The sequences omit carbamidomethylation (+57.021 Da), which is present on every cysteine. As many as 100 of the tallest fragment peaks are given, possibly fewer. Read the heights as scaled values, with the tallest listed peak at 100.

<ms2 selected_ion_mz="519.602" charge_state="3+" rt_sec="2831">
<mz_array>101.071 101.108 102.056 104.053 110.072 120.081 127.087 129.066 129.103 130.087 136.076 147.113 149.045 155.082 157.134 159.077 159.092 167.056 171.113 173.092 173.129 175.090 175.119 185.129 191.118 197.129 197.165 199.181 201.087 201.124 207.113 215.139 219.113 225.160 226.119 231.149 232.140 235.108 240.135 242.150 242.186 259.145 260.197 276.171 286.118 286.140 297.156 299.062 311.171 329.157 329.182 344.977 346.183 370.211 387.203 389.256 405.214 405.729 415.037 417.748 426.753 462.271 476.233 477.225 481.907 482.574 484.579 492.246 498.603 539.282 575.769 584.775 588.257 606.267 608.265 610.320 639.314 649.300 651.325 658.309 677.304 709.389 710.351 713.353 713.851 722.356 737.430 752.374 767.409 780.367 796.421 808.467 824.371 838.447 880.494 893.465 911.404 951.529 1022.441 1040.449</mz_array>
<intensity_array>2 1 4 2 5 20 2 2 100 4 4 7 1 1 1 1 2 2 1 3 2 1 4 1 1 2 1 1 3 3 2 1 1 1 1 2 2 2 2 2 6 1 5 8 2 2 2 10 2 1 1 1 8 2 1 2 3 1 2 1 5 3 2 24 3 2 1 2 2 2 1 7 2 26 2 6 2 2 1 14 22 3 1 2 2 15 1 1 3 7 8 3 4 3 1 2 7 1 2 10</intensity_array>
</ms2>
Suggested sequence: IKFKESFAEMNRG - 99%
Modified residues: none | Elemental formula: C69H109N19O20S | Share of listed intensity explained: 42% | Protein's organism: Homo sapiens | Observed mass: 1555.784 Da
Matched peaks:
606.267,y5
477.225,y4
677.304,y6
120.081,Imm-F
722.356,y12²⁺
658.309,y11²⁺
1040.449,y9
346.183,y3
584.775,y10²⁺
911.404,y8
242.186,b2
102.056,Imm-E
824.371,y7
405.214,internal-FKE
481.907,y12³⁺
713.851,y12-NH3²⁺
588.257,y5-H2O
104.053,Imm-M
713.353,y12-H2O²⁺
492.246,internal-FKES
232.140,y2
649.300,y11-H2O²⁺
389.256,b3
1022.441,y9-H2O
225.160,b2-NH3
880.494,b7
575.769,y10-H2O²⁺
387.203,internal-FKE-H2O
951.529,b8
101.108,Imm-K
329.157,y3-NH3

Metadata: Material from Homo sapiens was analysed. Ions fragmented via HCD.